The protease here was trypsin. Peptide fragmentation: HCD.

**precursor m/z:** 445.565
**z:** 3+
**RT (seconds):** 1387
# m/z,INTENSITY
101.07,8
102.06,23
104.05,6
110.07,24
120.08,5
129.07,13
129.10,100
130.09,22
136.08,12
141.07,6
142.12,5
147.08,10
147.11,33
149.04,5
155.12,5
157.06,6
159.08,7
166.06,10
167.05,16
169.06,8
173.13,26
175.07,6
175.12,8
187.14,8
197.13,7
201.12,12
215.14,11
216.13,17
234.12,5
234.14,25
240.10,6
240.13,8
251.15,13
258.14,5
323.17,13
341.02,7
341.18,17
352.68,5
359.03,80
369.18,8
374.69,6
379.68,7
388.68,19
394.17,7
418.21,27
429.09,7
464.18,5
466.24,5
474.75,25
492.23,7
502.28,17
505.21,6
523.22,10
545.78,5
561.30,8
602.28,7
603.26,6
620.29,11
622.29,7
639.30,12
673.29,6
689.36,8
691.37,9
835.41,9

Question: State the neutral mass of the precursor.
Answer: Taking the proton mass 1.00728 off the m/z and then multiplying by 3 gives 1333.673 Da.

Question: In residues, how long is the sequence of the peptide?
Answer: 12 residues long.

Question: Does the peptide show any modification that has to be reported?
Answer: No, nothing to report.

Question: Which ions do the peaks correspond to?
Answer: y1+ +K (147.11), y2+ +S (234.14), y4+ +EE (492.23), y5+ +Q (620.29), y6++ +K (374.69), y7+ +S (835.41), y7++ (418.21), y8++ +L (474.75), y1-H2O+ (129.10), y1-NH3+ (130.09), y2-H2O+ (216.13), y5-H2O+ (602.28), y5-NH3+ (603.26), y8-NH3++ (466.24), b2-H2O+ (169.06), b4-H2O+ (369.18), a1+ (102.06), a2+ (159.08), internal GSL-H2O (240.13), internal GSL (258.14), imm. Q (101.07)

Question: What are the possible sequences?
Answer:
- EGSLLSKQEESK	confident, 99%

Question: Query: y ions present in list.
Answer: y1, y2, y4, y5, y6, y7 and y8.

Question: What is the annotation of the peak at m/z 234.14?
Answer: m/z 234.14 represents y2+, namely the last 2 residues (SK), charge 1+.

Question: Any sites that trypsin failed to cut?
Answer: The count is 1, after K7.